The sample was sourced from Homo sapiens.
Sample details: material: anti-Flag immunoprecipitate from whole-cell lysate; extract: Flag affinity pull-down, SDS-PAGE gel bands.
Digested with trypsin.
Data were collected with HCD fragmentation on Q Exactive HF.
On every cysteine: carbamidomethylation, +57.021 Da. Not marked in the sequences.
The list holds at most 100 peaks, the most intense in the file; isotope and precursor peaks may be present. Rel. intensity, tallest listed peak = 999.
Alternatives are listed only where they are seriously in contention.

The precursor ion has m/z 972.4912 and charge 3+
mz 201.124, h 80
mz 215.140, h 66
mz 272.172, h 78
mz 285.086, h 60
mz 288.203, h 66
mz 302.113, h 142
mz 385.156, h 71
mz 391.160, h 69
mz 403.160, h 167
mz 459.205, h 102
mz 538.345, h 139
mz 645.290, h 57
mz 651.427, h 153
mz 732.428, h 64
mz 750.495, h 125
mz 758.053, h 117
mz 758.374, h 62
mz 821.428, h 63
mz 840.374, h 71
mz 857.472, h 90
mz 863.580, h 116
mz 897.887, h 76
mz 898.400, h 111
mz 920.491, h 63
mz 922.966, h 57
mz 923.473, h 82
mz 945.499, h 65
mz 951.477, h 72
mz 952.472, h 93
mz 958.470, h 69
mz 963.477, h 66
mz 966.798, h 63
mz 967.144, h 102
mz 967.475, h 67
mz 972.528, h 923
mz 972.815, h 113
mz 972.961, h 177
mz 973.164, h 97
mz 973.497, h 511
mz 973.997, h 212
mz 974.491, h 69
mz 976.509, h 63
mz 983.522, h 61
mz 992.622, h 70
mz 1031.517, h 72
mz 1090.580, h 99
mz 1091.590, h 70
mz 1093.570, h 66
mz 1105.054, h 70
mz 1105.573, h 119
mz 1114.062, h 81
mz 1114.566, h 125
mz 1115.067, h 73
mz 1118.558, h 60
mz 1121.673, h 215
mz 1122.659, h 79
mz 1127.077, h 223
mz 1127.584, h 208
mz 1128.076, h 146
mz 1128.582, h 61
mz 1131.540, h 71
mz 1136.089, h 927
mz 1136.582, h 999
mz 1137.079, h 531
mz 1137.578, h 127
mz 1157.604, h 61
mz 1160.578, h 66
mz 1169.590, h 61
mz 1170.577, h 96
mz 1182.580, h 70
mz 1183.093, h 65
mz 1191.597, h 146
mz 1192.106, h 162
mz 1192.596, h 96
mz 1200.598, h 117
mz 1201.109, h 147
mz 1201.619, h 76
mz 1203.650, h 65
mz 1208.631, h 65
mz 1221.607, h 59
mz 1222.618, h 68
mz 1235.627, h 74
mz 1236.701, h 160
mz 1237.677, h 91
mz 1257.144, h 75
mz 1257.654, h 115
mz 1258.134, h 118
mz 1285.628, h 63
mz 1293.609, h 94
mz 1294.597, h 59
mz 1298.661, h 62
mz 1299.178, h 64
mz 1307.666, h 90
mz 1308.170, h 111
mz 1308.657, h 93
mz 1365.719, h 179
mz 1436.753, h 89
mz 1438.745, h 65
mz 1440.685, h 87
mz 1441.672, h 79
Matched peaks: 288.203 is y2 +LR | 538.345 is y4 +HL | 651.427 is y5 +L | 750.495 is y6 +V | 863.580 is y7 +L | 992.622 is y8 +E | 1121.673 is y9 +E | 1236.701 is y10 +D | 1365.719 is y11 +E | 1436.753 is y12 +A | 1136.089 is y20++ | 1200.598 is y21++ +E | 1257.144 is y22++ +L | 1307.666 is y23++ +T | 302.113 is b2 +WD | 403.160 is b3 +T | 645.290 is b5 +LE | 1127.077 is y20-H2O++ | 1191.597 is y21-H2O++ | 1298.661 is y23-H2O++ | 385.156 is b3-H2O | 966.798 is precursor-NH3+++ | 201.124 is internal-LS | 215.140 is internal-TL | 459.205 is internal-DTLE | 1127.584 is y20-H2O++ isotope | 1128.076 is y20-H2O++ 2nd isotope | 1128.582 is y20-H2O++ 3rd isotope | 1136.582 is y20++ isotope | 1137.079 is y20++ 2nd isotope | 1137.578 is y20++ 3rd isotope | 1192.106 is y21-H2O++ isotope | 1201.109 is y21++ isotope | 1201.619 is y21++ 2nd isotope | 1257.654 is y22++ isotope | 1308.170 is y23++ isotope
Candidate: WDTLEPLDTGLSLAEDEELVLHLLR with a potassium ion in place of a proton (+37.956 Da) (unlocalised)
How sure: 0.90
Protein: Probable ATP-dependent RNA helicase DDX10 (DDX10, Q13206)
Protein positions: 848-872
Protein's organism: Homo sapiens
Neutral mass: 2914.452 Da